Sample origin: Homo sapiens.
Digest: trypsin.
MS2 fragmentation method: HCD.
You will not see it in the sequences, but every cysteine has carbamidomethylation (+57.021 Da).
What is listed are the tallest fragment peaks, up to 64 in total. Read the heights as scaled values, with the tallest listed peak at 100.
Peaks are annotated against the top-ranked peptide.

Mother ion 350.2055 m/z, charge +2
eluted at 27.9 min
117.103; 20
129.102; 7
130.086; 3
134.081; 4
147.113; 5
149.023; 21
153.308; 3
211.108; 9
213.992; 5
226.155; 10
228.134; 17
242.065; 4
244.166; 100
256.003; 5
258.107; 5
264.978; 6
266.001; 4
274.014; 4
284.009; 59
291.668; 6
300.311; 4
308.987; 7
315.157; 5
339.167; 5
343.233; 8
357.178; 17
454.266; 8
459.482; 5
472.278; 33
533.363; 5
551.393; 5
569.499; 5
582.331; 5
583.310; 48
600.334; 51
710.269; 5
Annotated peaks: y1 = 147.113, y2 = 244.166, y3 = 343.233, y4 = 472.278, y5 = 600.334, b2 = 228.134, b3 = 357.178, y1-H2O = 129.102, y1-NH3 = 130.086, y2-H2O = 226.155, y4-H2O = 454.266, y5-H2O = 582.331, y5-NH3 = 583.310, y5-H2O++ = 291.668, b2-NH3 = 211.108, b3-H2O = 339.167, QE internal = 258.107
Assignment: VQEVPK
How sure: very strong, 99%
Molecular formula: C31H54N8O10; Calculated monoisotopic mass: 698.3963 Da; Matched intensity: 66%; Bond coverage: 5 of 5; Protein: Large ribosomal subunit protein eL18 (RPL18, Q07020); Protein positions: 92-97; Precursor neutral mass: 698.396 Da